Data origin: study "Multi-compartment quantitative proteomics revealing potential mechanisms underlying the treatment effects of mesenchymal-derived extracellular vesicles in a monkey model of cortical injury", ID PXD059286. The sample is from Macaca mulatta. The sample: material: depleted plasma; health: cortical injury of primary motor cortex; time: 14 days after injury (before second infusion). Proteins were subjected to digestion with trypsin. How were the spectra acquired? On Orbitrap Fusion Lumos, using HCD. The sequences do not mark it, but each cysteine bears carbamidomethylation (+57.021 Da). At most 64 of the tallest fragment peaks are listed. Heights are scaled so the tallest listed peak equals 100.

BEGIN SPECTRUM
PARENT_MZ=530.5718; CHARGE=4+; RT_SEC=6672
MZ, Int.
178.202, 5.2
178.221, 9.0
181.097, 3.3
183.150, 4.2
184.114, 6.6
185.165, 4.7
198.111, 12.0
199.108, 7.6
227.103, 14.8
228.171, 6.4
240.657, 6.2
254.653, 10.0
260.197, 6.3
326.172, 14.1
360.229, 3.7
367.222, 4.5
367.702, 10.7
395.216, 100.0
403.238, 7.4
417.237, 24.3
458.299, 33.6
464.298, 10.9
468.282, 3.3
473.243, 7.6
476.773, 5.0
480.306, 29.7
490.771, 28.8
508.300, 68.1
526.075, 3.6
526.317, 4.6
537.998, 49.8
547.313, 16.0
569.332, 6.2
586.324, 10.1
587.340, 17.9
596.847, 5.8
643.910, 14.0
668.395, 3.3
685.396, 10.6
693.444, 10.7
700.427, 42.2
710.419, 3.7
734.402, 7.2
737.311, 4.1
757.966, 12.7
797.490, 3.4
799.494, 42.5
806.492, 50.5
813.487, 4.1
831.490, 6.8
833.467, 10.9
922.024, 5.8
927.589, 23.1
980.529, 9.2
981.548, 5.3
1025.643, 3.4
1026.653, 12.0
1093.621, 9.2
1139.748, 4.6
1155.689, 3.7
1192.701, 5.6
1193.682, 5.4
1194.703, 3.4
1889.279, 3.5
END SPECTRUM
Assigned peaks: 260.20 (y2 +LK) | 458.30 (y4 +PT) | 587.34 (y5 +E) | 700.43 (y6 +L) | 799.49 (y7 +V) | 927.59 (y8 +K) | 464.30 (y8++) | 1026.65 (y9 +V) | 1139.75 (y10 +L) | 643.91 (y11++ +F) | 693.44 (y12++ +V) | 757.97 (y13++ +E) | 806.49 (y14++ +P) | 538.00 (y14+++) | 395.22 (b3 +RTH) | 198.11 (b3++) | 508.30 (b4 +L) | 254.65 (b4++) | 734.40 (b6 +PE) | 367.70 (b6++) | 833.47 (b7 +V) | 417.24 (b7++) | 980.53 (b8 +F) | 490.77 (b8++) | 1093.62 (b9 +L) | 547.31 (b9++) | 596.85 (b10++ +V) | 831.49 (b14++) | 569.33 (y5-H2O) | 797.49 (y14-H2O++) | 922.02 (b16-NH3++) | 367.22 (a3) | 480.31 (a4) | 526.08 (parent-H2O++++) | 526.32 (parent-NH3++++) | 181.10 (internal-PT-H2O) | 199.11 (internal-PT) | 227.10 (internal-PE) | 228.17 (internal-VK) | 326.17 (internal-PEV) | 360.23 (internal-VFL) | 473.24 (internal-PEVF) | 586.32 (internal-PEVFL) | 685.40 (internal-PEVFLV)
Suggested sequence: RTHLPEVFLVKVLEPTLK
P(correct): 99%
Chemical formula: C100H167N25O25
Precursor mass error: +0.8 ppm
Intensity explained: 89%
Backbone bonds with an ion: 13 of 17
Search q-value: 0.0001
Taxon: Macaca mulatta
Observed mass: 2118.258 Da
Residues whose order the peaks leave open: R1-H3, P15-T16, L17-K18